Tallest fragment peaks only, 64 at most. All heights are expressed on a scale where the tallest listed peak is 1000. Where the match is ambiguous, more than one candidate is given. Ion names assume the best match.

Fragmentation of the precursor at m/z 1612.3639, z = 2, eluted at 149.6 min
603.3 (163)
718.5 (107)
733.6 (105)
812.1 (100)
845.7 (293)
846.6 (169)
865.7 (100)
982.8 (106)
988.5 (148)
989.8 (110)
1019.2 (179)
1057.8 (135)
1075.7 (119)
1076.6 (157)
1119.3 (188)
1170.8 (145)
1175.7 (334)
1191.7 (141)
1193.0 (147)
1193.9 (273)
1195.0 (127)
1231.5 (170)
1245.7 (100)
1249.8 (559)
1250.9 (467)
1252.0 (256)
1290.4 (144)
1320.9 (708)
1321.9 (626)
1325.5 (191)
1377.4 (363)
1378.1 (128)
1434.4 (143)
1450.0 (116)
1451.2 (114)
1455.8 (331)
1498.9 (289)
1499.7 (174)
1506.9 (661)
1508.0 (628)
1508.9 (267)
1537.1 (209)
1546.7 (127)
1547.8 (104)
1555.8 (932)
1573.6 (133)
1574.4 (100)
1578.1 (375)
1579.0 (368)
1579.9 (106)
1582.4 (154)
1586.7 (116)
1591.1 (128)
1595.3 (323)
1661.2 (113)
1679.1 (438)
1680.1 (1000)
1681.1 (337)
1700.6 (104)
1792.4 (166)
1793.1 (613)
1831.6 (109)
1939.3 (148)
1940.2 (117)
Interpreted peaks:
845.7: y7
982.8: y8
1249.8: y11
1320.9: y12
1450.0: y13
1506.9: y14
1578.1: y15
1679.1: y16
1939.3: y18
988.5: b10
1075.7: b11
1057.8: b11-18
1170.8: b12-18
846.6: y7 iso1
1250.9: y11 iso1
1321.9: y12 iso1
1451.2: y13 iso1
1508.0: y14 iso1
1579.0: y15 iso1
1940.2: y18 iso1
Best match: DLSGVSSTQISLPFITAGEAGPLHLELTLTR
Assignment confidence: 90%
Modified residues: none | Elemental formula: C143H235N37O47 | Precursor mass error: -0.1 ppm | Explained intensity: 40% | Source protein: Chaperone protein DnaK (dnaK, P17820) | Protein positions: 242-272 | Organism: Bacillus subtilis | Measured neutral mass: 3222.713 Da

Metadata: The sample originates from Bacillus subtilis subsp. subtilis str. 168. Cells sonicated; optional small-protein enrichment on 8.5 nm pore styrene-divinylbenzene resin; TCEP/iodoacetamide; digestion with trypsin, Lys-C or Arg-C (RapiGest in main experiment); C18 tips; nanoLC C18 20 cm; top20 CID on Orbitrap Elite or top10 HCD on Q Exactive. Sample conditions: strain: 168 trp+; material: cells; extract: trypsin digest; method: LTQ Orbitrap Elite, CID. Enzyme used for proteolysis: trypsin. Fragmentation | CID. Fragment masses are of low resolution, good to about 0.5 m/z.